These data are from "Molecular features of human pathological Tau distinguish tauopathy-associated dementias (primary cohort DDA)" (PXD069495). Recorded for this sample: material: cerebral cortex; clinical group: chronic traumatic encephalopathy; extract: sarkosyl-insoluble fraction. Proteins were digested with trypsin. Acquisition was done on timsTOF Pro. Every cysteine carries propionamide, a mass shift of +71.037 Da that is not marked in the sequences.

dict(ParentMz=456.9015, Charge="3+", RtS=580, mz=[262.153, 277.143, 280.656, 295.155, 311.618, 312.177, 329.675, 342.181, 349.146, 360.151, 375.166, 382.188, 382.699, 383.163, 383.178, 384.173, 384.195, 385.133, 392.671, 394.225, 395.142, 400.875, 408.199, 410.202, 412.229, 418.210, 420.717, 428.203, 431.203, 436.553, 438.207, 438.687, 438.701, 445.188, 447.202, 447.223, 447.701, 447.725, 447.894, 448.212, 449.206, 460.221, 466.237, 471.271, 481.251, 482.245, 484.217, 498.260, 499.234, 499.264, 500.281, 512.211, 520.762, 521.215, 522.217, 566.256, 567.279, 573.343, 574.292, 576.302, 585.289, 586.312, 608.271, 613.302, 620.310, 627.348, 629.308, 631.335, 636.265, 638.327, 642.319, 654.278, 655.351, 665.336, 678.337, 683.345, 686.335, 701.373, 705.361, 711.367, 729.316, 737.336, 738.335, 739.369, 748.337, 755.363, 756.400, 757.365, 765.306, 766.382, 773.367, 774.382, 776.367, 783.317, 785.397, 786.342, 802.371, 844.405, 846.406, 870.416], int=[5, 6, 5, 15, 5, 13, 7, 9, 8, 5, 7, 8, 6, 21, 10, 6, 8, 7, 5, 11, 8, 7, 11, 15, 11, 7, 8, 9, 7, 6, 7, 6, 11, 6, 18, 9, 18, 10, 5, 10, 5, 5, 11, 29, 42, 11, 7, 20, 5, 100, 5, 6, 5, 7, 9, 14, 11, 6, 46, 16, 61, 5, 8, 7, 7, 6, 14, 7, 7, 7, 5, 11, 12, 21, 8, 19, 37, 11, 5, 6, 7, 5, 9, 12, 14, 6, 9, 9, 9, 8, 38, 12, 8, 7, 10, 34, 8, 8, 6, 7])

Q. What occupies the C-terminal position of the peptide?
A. It is arginine (R).

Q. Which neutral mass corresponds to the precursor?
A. Take the m/z, subtract 1.00728, multiply what remains by 3, and you get 1367.683 Da.

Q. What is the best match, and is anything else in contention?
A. ARPSSPSTSWHR, probability 99%

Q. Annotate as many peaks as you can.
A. 295.155 = y(2)-17, 312.177 = y(2), 342.181 = b(7)^2+, 375.166 = TSW internal, 412.229 = b(4), 481.251 = b(5)-18, 498.260 = y(3), 499.264 = b(5), 567.279 = y(4)-18, 585.289 = y(4), 655.351 = a(7), 665.336 = b(7)-18, 683.345 = b(7), 686.335 = y(5), 755.363 = y(6)-18, 766.382 = b(8)-18, 773.367 = y(6), 870.416 = y(7)

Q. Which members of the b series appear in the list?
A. b4, b5 and b7.

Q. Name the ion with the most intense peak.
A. m/z 499.264 = b(5); the first 5 residues (ARPSS), charge 1+.

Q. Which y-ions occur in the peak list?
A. y2, y3, y4, y5, y6 and y7.